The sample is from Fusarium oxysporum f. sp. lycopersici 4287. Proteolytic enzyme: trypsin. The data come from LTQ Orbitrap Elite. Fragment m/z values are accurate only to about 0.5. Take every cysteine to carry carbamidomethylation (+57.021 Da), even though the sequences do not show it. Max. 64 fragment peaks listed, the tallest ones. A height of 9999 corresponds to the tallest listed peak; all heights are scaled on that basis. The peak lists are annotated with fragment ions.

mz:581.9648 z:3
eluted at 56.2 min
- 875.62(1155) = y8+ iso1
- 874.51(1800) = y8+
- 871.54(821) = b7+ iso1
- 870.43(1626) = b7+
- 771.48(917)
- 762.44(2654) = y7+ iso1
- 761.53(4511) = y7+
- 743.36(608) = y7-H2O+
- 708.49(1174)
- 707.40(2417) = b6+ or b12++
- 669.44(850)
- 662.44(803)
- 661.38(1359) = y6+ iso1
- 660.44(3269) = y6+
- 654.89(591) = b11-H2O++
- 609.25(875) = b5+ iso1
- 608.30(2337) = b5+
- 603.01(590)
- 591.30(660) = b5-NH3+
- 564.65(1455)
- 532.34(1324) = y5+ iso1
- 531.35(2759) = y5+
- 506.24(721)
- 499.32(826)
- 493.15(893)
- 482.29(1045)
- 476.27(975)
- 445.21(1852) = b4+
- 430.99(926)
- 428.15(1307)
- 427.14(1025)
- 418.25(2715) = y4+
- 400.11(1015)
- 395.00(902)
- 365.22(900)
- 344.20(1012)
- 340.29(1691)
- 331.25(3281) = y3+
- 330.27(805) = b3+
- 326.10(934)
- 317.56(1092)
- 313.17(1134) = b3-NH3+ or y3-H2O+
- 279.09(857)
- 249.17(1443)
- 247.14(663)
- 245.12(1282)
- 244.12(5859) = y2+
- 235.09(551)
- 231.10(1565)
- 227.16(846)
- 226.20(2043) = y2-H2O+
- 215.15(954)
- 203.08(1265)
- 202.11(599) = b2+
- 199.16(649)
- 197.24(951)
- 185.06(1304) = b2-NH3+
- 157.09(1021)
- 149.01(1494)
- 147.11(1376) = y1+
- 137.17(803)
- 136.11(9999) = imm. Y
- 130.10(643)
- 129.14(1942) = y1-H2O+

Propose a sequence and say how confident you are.
SNKDYVYLTEISSPK (99%)

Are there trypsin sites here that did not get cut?
Yes; the enzyme missed 1, after K3.

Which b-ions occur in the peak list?
b2, b3, b4, b5 and b7.

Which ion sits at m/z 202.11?
m/z 202.11 is labelled b2+, which refers to the first 2 residues (SN), charge 1+.